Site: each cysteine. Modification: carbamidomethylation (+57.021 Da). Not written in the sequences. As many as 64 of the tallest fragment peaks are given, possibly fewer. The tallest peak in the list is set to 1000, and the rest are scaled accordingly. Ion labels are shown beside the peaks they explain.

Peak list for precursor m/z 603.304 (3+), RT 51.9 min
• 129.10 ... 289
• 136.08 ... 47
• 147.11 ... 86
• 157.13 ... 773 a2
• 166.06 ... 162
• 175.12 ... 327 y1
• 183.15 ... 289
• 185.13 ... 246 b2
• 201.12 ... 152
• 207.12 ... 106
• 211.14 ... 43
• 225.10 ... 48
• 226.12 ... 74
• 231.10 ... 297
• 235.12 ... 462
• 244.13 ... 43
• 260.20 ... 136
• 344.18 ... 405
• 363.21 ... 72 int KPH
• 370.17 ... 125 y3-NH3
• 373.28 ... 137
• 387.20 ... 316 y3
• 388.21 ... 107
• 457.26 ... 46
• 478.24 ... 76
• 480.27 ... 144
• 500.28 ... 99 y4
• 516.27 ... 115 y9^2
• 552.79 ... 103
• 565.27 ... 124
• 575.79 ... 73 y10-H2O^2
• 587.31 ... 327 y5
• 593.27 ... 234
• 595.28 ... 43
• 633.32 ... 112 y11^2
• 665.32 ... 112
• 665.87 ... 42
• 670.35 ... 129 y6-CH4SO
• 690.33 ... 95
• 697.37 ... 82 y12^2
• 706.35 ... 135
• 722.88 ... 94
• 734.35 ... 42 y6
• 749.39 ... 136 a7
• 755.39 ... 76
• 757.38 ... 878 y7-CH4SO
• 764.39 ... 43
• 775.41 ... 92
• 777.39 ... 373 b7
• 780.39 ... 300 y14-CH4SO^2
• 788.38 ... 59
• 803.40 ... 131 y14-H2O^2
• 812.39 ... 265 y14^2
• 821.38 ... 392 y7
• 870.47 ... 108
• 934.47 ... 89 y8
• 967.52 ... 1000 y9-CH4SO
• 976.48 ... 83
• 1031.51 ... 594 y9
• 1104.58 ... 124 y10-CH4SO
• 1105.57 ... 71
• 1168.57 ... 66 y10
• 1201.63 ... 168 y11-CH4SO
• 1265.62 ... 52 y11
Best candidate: ALDDKPHPISM[+15.9949]SLPDR [very strong]
Modifications: oxidation on M11; Chemical formula: C77H126N22O26S; Theoretical neutral mass: 1806.8934 Da; Explained intensity: 61%; Protein: DUOX (MEDL_49122, A0A8S3TSJ0); Taxon: Mytilus edulis; Precursor neutral mass: 1806.890 Da; Order not shown by the fragments: A1-L2, P14-D15

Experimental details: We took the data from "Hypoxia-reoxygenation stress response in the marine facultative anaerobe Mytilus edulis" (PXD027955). The sample analysed here came from Mytilus edulis. Sample details: material: digestive gland mitochondria; extract: phosphoprotein enrichment; treatment: normoxic control. Cleavage enzyme: trypsin. MS used: Q Exactive.